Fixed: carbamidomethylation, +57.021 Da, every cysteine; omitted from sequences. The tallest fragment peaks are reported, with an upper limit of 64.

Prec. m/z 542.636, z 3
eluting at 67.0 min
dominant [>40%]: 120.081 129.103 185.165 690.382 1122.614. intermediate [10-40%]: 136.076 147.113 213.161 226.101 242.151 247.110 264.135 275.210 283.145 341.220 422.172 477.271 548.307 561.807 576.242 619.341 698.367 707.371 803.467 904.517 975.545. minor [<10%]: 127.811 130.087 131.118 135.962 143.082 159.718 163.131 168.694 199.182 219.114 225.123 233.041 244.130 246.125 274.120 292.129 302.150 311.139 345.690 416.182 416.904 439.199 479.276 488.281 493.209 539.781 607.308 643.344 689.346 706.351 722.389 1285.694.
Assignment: VIQYFATIAAASDKK, probability 99%
Elemental formula: C75H120N18O22 | Theoretical neutral mass: 1624.8825 Da | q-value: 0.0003
Matched peaks:
m/z 147.113: y1 +K
m/z 275.210: y2 +K
m/z 477.271: y4 +SD
m/z 548.307: y5 +A
m/z 619.341: y6 +A
m/z 690.382: y7 +A
m/z 345.690: y7++
m/z 803.467: y8 +I
m/z 904.517: y9 +T
m/z 975.545: y10 +A
m/z 488.281: y10++
m/z 1122.614: y11 +F
m/z 561.807: y11++
m/z 1285.694: y12 +Y
m/z 643.344: y12++
m/z 707.371: y13++ +Q
m/z 213.161: b2 +VI
m/z 341.220: b3 +Q
m/z 722.389: b6 +YFA
m/z 129.103: y1-H2O
m/z 130.087: y1-NH3
m/z 479.276: y10-H2O++
m/z 698.367: y13-H2O++
m/z 185.165: a2
m/z 143.082: internal AA
m/z 219.114: internal FA
m/z 242.151: internal IQ
m/z 244.130: internal DK
m/z 264.135: internal QY-CO
m/z 283.145: internal YF-CO
m/z 292.129: internal QY
m/z 311.139: internal YF
m/z 439.199: internal QYF
m/z 120.081: Imm-F
m/z 136.076: Imm-Y

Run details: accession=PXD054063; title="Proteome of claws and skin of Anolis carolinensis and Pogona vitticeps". Organisms in this study: Anolis carolinensis and Pogona vitticeps. The study tests whether genes linked to claws (hair keratin homologs and epidermal differentiation complex genes EDYM1 and EDCCs) are expressed as proteins in lizard claws. Claws or claw-bearing toes and skin of the green anole and bearded dragon were compared by shotgun proteomics. Conditions of this sample: material: back skin. The peptides result from digestion with trypsin. Instrument: Orbitrap Exploris 480; fragmentation: HCD.